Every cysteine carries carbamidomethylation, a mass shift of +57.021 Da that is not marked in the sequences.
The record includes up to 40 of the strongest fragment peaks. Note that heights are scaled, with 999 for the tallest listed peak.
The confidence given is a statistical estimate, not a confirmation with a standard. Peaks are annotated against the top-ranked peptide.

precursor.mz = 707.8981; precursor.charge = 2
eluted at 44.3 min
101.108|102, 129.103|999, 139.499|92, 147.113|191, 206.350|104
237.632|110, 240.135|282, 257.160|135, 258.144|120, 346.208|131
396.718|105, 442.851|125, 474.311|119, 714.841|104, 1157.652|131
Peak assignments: [(147.11, "y1"), (346.21, "y3"), (474.31, "y4"), (1157.65, "y10"), (258.14, "b2"), (129.10, "y1-H2O"), (257.16, "y2-H2O"), (240.14, "b2-H2O"), (101.11, "a1")]
Leading candidate: KEVDLDLQKAQK
Estimated confidence: high
Molecular formula: C61H107N17O21
Theoretical neutral mass: 1413.7827 Da
Share of listed intensity explained: 78%
Cleavages seen: 4 of 11
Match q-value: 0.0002
From protein: pyruvate dehydrogenase (acetyl-transferring) (LtaPh_1813400, A0A640KF87)
Protein positions: 335-346
Protein's organism: Leishmania tarentolae

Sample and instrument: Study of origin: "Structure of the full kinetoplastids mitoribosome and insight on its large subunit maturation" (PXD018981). Organisms in this study: Leishmania tarentolae and Trypanosoma cruzi cruzi. The digesting enzyme was trypsin. Tandem mass spectra were obtained on Q Exactive.